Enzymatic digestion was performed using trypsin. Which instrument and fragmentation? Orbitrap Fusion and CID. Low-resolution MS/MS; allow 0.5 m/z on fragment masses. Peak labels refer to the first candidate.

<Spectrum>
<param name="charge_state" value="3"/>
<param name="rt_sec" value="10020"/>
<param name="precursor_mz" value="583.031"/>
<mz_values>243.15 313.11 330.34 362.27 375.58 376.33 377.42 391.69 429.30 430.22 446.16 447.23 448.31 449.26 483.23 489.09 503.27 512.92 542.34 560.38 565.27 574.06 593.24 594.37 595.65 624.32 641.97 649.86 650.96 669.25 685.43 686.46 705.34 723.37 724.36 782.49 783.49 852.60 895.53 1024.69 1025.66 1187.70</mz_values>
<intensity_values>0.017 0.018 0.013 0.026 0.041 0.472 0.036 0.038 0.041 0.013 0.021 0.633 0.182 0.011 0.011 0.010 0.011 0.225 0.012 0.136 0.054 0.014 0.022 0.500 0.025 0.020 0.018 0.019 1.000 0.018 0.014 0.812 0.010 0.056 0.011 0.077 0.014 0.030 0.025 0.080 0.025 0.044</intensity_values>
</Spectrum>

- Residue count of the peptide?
  12 amino acid residues.

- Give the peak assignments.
  y1: 376.33
y2: 447.23
y3: 560.38
y4: 723.37
y4++: 362.27
y5: 852.60
b6: 782.49
b6++: 391.69
b7: 895.53
b8: 1024.69
b8++: 512.92
b9: 1187.70
b9++: 594.37
b10++: 650.96
b11++: 686.46
y2-H2O: 429.30
y1 iso1: 377.42
y2-H2O iso1: 430.22
y4 iso1: 724.36
b6 iso1: 783.49
b8 iso1: 1025.66

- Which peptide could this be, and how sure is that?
  [+229.1629]-PTLGAILEYLAK[+229.1629]
Match confidence: 0.99

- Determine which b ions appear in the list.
  b6, b7, b8, b9, b10 and b11.

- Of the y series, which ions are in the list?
  y1, y2, y3, y4 and y5.

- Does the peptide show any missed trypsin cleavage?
  There are none.

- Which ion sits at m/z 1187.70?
  The ion b9 gives the peak at m/z 1187.70; it corresponds to the first 9 residues (PTLGAILEY), charge 1+.